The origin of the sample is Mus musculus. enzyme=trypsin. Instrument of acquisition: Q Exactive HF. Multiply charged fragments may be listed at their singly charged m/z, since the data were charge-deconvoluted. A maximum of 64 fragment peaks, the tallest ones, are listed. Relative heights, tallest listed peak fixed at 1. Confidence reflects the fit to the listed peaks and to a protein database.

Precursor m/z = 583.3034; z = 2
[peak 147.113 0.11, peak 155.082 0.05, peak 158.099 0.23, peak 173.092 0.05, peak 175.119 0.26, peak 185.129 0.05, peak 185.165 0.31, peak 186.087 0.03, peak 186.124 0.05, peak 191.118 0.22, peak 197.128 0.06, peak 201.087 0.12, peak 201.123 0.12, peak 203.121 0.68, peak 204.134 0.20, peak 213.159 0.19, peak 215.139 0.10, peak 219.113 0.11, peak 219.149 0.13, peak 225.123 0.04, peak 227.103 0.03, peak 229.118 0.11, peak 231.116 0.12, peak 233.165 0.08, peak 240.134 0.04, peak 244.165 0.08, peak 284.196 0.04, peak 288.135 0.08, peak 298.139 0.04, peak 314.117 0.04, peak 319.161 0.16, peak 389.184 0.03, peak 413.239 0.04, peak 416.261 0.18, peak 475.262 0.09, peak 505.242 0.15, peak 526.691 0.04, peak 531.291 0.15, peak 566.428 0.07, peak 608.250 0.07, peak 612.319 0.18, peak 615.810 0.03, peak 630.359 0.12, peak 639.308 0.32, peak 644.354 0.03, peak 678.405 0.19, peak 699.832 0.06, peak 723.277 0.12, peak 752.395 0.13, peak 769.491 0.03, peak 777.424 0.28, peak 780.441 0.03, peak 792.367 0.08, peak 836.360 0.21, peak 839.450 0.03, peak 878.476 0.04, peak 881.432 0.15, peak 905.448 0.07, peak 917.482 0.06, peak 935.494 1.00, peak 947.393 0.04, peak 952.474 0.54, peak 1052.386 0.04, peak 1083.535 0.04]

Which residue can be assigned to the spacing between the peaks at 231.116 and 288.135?
Observed 57.019, residue mass 57.021, matched to glycine (G).

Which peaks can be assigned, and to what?
175.12 (y1 +R), 416.26 (y3 +LQ), 531.29 (y4 +D), 630.36 (y5 +V), 777.42 (y6 +F), 878.48 (y7 +T), 935.49 (y8 +G), 231.12 (b2 +MV), 288.14 (b3 +G), 389.18 (b4 +T), 917.48 (y8-H2O), 203.12 (a2)

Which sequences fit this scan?
MVGTFVDLQR
Reliability: secure
Other contenders: none close

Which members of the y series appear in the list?
y1, y3, y4, y5, y6, y7 and y8.